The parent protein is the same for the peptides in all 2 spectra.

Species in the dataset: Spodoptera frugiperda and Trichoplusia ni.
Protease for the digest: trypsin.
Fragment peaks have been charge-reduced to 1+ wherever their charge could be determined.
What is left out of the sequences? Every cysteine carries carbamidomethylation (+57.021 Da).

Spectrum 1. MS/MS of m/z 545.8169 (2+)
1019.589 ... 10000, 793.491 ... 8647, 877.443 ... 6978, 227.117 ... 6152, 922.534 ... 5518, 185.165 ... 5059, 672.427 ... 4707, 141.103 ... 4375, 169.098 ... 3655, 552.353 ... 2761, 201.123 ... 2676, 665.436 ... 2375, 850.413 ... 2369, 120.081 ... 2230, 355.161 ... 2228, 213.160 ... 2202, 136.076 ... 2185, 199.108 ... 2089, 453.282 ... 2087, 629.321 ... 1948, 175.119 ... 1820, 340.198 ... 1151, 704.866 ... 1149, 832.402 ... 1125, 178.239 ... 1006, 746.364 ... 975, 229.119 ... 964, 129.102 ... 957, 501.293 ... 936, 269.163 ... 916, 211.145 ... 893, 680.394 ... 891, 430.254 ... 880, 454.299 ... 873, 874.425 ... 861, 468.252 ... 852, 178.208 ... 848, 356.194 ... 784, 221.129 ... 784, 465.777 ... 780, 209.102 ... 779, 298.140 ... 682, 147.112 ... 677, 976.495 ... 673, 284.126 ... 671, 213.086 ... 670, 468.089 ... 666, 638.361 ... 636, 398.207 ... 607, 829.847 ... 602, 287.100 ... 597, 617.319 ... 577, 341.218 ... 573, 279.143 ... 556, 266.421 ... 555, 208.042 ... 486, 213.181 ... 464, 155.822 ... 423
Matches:
#1 APEGAIVLLHA (firm)
Fragment ions:
- 227.117: y2
- 340.198: y3
- 453.282: y4
- 552.353: y5
- 665.436: y6
- 793.491: y8
- 922.534: y9
- 1019.589: y10
- 169.098: b2
- 298.140: b3
- 355.161: b4
- 501.293: b10^2
- 209.102: y2-18
- 141.103: a2
- 185.165: IV-28 internal
- 213.160: IV internal
- 284.126: PEG internal
- 341.218: GAIV internal

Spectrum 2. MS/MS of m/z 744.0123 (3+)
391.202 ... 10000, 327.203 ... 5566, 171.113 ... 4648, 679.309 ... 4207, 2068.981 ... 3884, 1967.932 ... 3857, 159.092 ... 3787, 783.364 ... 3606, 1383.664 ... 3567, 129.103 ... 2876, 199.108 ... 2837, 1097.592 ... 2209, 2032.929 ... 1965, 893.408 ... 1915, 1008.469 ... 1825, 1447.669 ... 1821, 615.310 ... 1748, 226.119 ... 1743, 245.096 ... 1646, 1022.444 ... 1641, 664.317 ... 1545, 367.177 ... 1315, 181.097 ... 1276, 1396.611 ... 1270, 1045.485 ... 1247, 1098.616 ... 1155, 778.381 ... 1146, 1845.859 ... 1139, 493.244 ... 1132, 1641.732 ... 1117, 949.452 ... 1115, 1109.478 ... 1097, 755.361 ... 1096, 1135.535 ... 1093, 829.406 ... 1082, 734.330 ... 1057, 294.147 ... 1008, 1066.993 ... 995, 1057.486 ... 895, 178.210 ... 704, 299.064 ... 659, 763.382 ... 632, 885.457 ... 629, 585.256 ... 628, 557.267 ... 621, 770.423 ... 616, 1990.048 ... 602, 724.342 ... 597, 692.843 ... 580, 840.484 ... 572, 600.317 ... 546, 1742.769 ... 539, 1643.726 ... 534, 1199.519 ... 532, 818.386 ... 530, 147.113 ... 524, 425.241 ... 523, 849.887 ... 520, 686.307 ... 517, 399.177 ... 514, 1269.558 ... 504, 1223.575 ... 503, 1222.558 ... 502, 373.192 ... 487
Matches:
#1 PTWFNHPQICDAVCLPM(ox)K (firm)
Fragment ions:
- 147.113: y1
- 294.147: y2
- 391.202: y3
- 664.317: y5
- 763.382: y6
- 949.452: y8
- 1109.478: y9
- 1222.558: y10
- 1447.669: y12
- 724.342: y12^2
- 849.887: y14^2
- 1845.859: y15
- 1066.993: y17^2
- 199.108: b2
- 783.364: b6
- 1008.469: b8
- 1396.611: b11
- 734.330: b12^2
- 129.103: y1-18
- 327.203: y3-64
- 373.192: y3-18
- 600.317: y5-64
- 770.423: y7-64
- 885.457: y8-64
- 1045.485: y9-64
- 1967.932: y16-64
- 2068.981: y17-64
- 181.097: b2-18
- 367.177: b3-18
- 171.113: a2
- 755.361: a6
- 226.119: PQ internal
- 245.096: PM(ox) internal
- 399.177: FNH internal
- 585.256: WFNH internal
- 159.092: W immonium

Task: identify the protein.
Aspartate aminotransferase (LOC113493187, A0A7E5VEX4, Trichoplusia ni).

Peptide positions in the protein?
PTWFNHPQICDAVCLPMK (159-176), APEGAIVLLHA (200-210).

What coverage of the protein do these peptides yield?
The covered part amounts to 29 of 429 residues (7%).